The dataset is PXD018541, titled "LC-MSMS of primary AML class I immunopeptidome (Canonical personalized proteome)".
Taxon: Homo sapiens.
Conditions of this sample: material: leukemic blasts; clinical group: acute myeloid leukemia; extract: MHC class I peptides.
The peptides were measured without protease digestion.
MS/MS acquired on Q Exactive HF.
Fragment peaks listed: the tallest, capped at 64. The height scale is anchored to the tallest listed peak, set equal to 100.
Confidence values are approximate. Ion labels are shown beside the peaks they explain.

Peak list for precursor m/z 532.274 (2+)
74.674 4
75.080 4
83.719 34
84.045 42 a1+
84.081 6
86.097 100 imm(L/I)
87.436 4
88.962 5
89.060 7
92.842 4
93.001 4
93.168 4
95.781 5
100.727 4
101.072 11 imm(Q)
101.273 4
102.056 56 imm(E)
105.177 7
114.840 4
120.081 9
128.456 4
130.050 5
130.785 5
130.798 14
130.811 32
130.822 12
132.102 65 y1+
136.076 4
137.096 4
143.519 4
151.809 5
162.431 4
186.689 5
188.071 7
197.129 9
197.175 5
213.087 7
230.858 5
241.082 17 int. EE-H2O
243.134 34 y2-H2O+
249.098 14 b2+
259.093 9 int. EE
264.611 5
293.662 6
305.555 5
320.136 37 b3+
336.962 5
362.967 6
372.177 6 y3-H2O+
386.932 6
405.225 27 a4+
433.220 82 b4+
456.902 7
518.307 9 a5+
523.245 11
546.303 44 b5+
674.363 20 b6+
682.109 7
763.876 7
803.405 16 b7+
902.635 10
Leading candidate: [-17.0265]-QHALLQEEL
Estimated confidence: almost certain, 99%
Elemental formula: C47H74N12O16 | Theoretical neutral mass: 1062.5346 Da | Intensity explained: 65% | Protein match: Rho guanine nucleotide exchange factor 2 (ARHGEF2, Q92974) | Precursor neutral mass: 1062.533 Da | Order not fixed by the main ion series: Q1-H2